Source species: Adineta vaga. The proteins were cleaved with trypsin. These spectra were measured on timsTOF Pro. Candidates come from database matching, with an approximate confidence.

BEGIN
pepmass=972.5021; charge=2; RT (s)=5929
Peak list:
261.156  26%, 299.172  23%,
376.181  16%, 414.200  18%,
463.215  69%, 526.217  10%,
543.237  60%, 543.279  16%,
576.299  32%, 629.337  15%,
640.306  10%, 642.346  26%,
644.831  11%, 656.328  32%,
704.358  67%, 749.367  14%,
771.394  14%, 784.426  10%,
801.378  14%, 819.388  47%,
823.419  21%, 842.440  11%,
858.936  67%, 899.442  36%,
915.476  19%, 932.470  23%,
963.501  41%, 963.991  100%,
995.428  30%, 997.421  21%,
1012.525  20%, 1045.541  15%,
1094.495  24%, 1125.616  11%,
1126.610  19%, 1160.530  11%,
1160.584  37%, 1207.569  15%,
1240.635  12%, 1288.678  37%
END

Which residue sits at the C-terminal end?
Lysine, written K.

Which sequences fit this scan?
#1 NLADEIKDLLDQLSDGGK [0.99]

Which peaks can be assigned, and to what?
261.16 y3+
299.17 b3+
376.18 y4+
414.20 b4+
463.22 y5+
526.22 b5-NH3+
543.24 b5+
576.30 y6+
644.83 y12++
656.33 b6+
704.36 y7+
784.43 b7+
801.38 y8-H2O+
819.39 y8+
823.42 y15++
842.44 b15++
858.94 y16++
899.44 b8+
915.48 y17++
932.47 y9+
963.50 p-H2O++
963.99 p-NH3++
1012.53 b9+
1045.54 y10+
1125.62 b10+
1160.58 y11+
1240.64 b11+
1288.68 y12+

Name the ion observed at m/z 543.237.
The ion b5+ accounts for m/z 543.237: the first 5 residues (NLADE), charge 1+.

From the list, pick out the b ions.
b3, b4, b5, b6, b7, b8, b9, b10, b11 and b15.

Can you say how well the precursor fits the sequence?
A theoretical m/z of 972.4997 puts the error at +2.5 ppm.